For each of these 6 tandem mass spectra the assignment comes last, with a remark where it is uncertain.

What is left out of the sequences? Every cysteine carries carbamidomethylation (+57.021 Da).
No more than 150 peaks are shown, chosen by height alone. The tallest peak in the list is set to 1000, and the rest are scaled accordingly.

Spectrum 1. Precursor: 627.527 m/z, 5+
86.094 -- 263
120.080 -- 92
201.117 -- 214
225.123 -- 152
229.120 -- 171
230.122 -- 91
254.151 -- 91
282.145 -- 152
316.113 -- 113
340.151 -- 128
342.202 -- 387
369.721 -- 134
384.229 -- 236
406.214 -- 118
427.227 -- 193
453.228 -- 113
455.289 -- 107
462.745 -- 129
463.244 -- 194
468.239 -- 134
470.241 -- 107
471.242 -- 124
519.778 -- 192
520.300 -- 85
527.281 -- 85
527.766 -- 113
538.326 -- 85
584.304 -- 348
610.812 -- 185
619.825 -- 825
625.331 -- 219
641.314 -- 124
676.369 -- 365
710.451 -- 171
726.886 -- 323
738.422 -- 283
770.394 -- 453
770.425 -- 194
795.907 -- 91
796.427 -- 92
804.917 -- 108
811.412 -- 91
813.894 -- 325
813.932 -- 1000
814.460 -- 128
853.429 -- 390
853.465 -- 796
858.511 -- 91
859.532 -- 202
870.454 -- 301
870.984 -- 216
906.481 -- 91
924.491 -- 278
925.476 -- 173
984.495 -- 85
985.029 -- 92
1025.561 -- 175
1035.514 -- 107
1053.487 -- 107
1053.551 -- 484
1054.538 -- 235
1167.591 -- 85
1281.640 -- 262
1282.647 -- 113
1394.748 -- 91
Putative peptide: VLEVTDLPEGITRTEADKLFTQLAMSGAK 60%
Peak annotations: 86.094 (imm. L/I), 120.080 (imm. F), 342.202 (b3), 527.281 (y10++), 770.425 (b7), 796.427 (y15-H2O++), 906.481 (y9), 925.476 (y17-NH3++), 984.495 (y18++), 1035.514 (y10-H2O), 1053.551 (b10)

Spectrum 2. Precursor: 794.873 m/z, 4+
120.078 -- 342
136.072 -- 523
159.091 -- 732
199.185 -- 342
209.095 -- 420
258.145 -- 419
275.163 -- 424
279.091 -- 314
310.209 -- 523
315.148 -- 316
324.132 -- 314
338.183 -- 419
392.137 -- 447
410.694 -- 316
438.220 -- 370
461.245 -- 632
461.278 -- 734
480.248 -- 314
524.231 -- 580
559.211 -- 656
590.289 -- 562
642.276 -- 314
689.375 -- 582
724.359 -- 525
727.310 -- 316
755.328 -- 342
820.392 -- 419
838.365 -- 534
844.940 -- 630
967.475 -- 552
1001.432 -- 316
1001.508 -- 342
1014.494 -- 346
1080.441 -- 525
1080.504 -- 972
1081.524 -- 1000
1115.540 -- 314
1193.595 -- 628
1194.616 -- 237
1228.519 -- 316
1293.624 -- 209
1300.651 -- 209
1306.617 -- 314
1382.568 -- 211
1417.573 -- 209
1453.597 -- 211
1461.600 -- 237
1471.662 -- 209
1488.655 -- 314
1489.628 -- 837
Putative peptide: TVHADLSNYDEDGAWPVLLDEFVEWQK 90%
Monoisotopic mass: 3175.4775 Da
Matched intensity: 38%
Protein: DCN1-like protein 5 (DCUN1D5, Q9BTE7)
Peak annotations: 159.091 (imm. W), 258.145 (y2-NH3), 315.148 (int(GAW)), 324.132 (int(HAD)), 338.183 (b3), 410.694 (b8-H2O++), 461.245 (y3), 590.289 (y4), 689.375 (y5), 724.359 (b7), 820.392 (b8-H2O), 844.940 (y13++), 1080.504 (y8), 1193.595 (y9), 1228.519 (b11-NH3), 1417.573 (b13), 1488.655 (b14)

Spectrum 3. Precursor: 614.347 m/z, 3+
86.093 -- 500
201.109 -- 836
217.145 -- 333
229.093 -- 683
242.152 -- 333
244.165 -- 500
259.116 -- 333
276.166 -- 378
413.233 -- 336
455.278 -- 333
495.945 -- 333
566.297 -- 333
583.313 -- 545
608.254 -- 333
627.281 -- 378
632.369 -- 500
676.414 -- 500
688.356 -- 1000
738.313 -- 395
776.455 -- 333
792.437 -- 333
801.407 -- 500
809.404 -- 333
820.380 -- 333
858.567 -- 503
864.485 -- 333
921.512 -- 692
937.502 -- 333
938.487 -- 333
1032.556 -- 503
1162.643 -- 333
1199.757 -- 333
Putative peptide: [Gln->pyro-Glu]-QLLPMLLQGTSIFTAPK 90%
Monoisotopic mass: 1840.0168 Da
Matched intensity: 23%
Protein: Helicase MOV-10 (MOV10, Q9HCE1)
Peak annotations: 244.165 (y2), 566.297 (b5), 676.414 (y6), 864.485 (y8), 921.512 (y9), 1032.556 (y10-NH3), 1162.643 (y11)

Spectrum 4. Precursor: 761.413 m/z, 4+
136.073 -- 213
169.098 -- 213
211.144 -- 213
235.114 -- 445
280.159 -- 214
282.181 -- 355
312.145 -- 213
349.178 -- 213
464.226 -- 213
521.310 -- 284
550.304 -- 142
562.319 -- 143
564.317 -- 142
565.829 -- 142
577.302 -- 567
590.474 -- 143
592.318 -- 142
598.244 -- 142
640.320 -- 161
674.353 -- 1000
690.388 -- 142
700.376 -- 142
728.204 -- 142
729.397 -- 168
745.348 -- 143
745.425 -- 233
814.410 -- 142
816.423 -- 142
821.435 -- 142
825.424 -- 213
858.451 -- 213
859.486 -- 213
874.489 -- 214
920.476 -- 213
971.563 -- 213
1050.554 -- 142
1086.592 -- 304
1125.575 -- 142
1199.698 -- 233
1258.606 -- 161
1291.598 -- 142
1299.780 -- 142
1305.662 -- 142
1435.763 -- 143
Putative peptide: GSPALLPSTPTMPLFPHVLDLLAPLDSSR 90%
Monoisotopic mass: 3041.6260 Da
Matched intensity: 31%
Protein: Zinc finger CCCH domain-containing protein 7B (ZC3H7B, Q9UGR2)
Peak annotations: 349.178 (y3), 521.310 (b6-H2O), 577.302 (y5), 674.353 (y6), 858.451 (y8), 971.563 (y9), 1086.592 (y10), 1435.763 (y13)

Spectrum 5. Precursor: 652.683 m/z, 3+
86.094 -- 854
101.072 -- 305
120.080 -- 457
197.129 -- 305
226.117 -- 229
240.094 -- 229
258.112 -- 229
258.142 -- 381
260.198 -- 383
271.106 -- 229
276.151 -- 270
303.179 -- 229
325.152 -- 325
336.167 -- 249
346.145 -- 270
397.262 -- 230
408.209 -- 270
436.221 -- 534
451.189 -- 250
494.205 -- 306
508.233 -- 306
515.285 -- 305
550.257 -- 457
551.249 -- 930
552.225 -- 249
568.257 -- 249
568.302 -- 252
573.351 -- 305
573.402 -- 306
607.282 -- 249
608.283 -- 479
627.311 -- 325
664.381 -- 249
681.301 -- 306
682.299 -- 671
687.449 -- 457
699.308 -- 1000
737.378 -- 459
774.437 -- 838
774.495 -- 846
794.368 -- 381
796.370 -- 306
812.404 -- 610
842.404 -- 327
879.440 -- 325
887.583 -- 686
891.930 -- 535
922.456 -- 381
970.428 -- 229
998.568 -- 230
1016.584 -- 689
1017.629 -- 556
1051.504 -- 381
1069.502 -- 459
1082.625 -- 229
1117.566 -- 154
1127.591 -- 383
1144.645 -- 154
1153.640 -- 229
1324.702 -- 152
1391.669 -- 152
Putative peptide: QPQVDMLQEISNSLLIK 99%
Monoisotopic mass: 1955.0398 Da
Matched intensity: 42%
Protein: Nesprin-2 (SYNE2, Q8WXH0)
Peak annotations: 86.094 (imm. L/I), 101.072 (a1), 226.117 (b2), 260.198 (y2), 336.167 (b3-H2O), 346.145 (int(VDM)), 436.221 (b4-NH3), 550.257 (b5-H2O), 551.249 (b5-NH3), 573.402 (y5), 681.301 (b6-H2O), 682.299 (b6-NH3), 687.449 (y6), 699.308 (b6), 812.404 (b7), 922.456 (b8-H2O), 998.568 (y9-H2O), 1016.584 (y9), 1051.504 (b9-H2O), 1069.502 (b9), 1144.645 (y10)

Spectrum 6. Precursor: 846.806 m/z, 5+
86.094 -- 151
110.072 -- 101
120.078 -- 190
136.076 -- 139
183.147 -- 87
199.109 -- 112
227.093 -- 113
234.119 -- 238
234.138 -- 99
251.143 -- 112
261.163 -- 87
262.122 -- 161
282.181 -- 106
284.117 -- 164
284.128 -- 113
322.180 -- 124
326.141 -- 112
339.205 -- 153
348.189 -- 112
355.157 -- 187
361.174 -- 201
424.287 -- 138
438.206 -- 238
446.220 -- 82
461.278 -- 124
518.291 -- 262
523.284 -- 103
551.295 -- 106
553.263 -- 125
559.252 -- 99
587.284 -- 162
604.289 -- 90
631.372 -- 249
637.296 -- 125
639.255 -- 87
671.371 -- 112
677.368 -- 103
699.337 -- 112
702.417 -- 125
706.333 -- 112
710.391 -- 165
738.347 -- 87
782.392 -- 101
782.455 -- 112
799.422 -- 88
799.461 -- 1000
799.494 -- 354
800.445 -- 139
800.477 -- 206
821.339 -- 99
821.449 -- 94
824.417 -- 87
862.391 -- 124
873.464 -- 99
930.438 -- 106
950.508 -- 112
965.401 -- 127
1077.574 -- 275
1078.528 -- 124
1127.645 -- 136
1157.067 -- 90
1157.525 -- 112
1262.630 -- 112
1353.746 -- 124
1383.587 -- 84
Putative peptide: NFVENFCAITGQSLNHVLCNQDSDLPEGATVPALGLSNK 60%
Peak annotations: 86.094 (imm. L/I), 110.072 (imm. H), 120.078 (imm. F), 262.122 (b2), 282.181 (int(PAL)), 339.205 (int(PALG)), 348.189 (y3), 461.278 (y4), 518.291 (y5), 631.372 (y6), 677.368 (y14++), 702.417 (y7), 782.455 (y8-NH3), 799.461 (y8), 965.401 (b8-NH3), 1127.645 (y12), 1353.746 (y14)

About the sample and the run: The sample derives from Homo sapiens. Shotgun proteome profiling of a human induced pluripotent stem cell line using a long monolithic silica C18 column without prefractionation. Replicate injections were measured to build a protein database; no experimental comparison is designed. Proteins were cut into peptides with trypsin. Data were collected on TripleTOF 5600.